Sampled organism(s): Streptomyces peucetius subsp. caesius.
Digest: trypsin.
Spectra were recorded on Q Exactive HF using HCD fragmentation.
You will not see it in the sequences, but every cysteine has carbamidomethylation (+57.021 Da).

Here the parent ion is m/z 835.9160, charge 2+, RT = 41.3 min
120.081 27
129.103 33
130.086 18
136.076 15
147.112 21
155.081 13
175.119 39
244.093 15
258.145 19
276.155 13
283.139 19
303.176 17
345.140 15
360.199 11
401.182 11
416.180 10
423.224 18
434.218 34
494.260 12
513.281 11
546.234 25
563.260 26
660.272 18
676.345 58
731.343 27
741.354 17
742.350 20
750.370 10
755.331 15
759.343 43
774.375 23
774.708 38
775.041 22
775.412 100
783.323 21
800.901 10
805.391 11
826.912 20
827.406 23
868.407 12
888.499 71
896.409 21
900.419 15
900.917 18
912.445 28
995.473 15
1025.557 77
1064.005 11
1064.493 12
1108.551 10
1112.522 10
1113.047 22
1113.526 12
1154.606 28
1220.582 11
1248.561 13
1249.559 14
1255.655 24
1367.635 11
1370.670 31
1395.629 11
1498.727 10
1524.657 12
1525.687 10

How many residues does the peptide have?
Residue count: 15.

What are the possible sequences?
* ATQDTEHLVLEMGAR (confident)

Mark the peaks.
155.081 b2-H2O+, 175.119 y1+, 244.093 int. QD, 283.139 b3-H2O+, 303.176 y3+, 345.140 int. TQD, 416.180 b4+, 434.218 y4+, 513.281 y9++, 546.234 y5-NH3+, 563.260 y5+, 676.345 y6+, 741.354 y13-NH3++, 755.331 a7+, 775.412 y7+, 783.323 b7+, 826.912 precursor-H2O++, 827.406 precursor-NH3++, 888.499 y8+, 896.409 b8+, 995.473 b9+, 1025.557 y9+, 1108.551 b10+, 1154.606 y10+, 1220.582 b11-NH3+, 1255.655 y11+, 1370.670 y12+, 1498.727 y13+